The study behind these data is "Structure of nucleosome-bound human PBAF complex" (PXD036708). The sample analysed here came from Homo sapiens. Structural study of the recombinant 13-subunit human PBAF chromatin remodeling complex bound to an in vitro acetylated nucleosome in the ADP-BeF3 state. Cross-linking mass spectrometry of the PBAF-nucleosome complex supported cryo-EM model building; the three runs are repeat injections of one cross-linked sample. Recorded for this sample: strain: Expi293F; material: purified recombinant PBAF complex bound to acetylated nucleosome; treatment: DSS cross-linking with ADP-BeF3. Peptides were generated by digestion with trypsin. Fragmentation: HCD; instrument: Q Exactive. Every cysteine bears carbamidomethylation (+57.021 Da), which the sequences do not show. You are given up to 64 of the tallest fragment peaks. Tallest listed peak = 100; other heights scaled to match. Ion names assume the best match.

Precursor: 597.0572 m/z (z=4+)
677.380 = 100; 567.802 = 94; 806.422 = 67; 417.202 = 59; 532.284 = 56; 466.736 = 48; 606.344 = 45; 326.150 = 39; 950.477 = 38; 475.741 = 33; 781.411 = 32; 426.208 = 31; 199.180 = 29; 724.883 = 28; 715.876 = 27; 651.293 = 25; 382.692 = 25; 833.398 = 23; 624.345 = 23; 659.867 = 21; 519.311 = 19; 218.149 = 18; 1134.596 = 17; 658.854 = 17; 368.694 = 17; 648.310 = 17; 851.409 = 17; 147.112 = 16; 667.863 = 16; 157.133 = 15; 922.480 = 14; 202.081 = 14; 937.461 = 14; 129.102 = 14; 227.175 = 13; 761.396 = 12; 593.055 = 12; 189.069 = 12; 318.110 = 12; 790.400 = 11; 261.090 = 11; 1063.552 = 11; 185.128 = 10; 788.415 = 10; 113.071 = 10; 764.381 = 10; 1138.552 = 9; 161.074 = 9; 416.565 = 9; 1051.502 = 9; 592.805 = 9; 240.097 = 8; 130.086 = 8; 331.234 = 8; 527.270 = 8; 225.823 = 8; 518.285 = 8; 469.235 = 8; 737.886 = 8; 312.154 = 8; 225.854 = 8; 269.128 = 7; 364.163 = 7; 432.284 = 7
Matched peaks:
* 129.10 = y1-H2O
* 130.09 = y1-NH3
* 147.11 = y1
* 157.13 = int LA-CO
* 185.13 = int LA
* 202.08 = int SN
* 218.15 = y2
* 261.09 = int ME
* 269.13 = b4^2
* 326.15 = b5^2
* 331.23 = y3
* 382.69 = b6^2
* 416.57 = b11^3
* 417.20 = b7-H2O^2
* 426.21 = b7^2
* 432.28 = y4
* 466.74 = b8-H2O^2
* 469.24 = y9^2
* 475.74 = b8^2
* 519.31 = y5
* 527.27 = b14^3
* 532.28 = b9^2
* 567.80 = b10^2
* 592.81 = precursor-NH3^4
* 593.06 = precursor-NH3^4 iso1
* 606.34 = y6
* 624.35 = b11^2
* 651.29 = b5
* 658.85 = b12-H2O^2
* 667.86 = b12^2
* 677.38 = y7
* 715.88 = b13-H2O^2
* 724.88 = b13^2
* 764.38 = b6
* 788.42 = y8-H2O
* 790.40 = b14^2
* 806.42 = y8
* 833.40 = b7-H2O
* 851.41 = b7
* 922.48 = a8
* 937.46 = y9
* 950.48 = b8
* 1051.50 = y10
* 1063.55 = b9
* 1134.60 = b10
Candidate: RHENNLSVLAISNMEASSTLAK
Posterior probability: 0.99
Close rivals: none in contention
Mods: none
Chemical formula: C99H169N31O35S
Calculated monoisotopic mass: 2384.2118 Da
Matched intensity: 82%
Backbone bonds with an ion: 18 of 21
Protein match: AT-rich interactive domain-containing protein 2 (ARID2, Q68CP9)
Protein positions: 1792-1813
Taxon: Homo sapiens
Neutral mass: 2384.200 Da
Stretches of unproven order: R1-N4